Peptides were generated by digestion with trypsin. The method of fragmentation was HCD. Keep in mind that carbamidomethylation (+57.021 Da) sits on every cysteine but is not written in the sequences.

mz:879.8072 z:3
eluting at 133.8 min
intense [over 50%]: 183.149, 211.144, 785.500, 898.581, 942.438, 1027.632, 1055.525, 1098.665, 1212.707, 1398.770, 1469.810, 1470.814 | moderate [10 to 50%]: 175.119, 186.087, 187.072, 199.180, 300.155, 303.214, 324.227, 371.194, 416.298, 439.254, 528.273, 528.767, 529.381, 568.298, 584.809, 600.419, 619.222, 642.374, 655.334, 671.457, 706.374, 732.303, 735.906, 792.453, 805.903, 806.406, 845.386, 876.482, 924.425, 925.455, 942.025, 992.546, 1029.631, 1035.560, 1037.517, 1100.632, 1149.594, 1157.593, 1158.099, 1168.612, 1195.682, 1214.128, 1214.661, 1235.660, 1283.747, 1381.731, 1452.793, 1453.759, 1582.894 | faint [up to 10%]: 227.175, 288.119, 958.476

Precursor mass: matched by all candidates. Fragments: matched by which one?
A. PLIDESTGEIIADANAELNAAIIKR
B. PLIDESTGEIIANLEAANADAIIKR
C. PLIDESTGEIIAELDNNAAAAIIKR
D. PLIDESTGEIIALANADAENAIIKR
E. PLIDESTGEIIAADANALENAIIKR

A: PLIDESTGEIIADANAELNAAIIKR.

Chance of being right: 99%
Explained peaks:
y1: 175.119
a2: 183.149
int. AN: 186.087
int. GE: 187.072
int. LI-CO: 199.180
b2: 211.144
int. LI: 227.175
int. TGE: 288.119
int. GEI: 300.155
y2: 303.214
b3: 324.227
int. IADA: 371.194
y3: 416.298
b4: 439.254
y4: 529.381
b5: 568.298
y5: 600.419
y12 2+: 642.374
b6: 655.334
y6: 671.457
y7: 785.500
y8: 898.581
b9-H2O: 924.425
b9: 942.438
y9: 1027.632
y20 2+: 1035.560
b10-H2O: 1037.517
b10: 1055.525
y10: 1098.665
y22 2+: 1157.593
y22 2+ isotope: 1158.099
b11: 1168.612
y11-NH3: 1195.682
y11: 1212.707
y23 2+: 1214.128
y12: 1283.747
y13-NH3: 1381.731
y13: 1398.770
y14-NH3: 1452.793
y14: 1469.810
y14 isotope: 1470.814
y15: 1582.894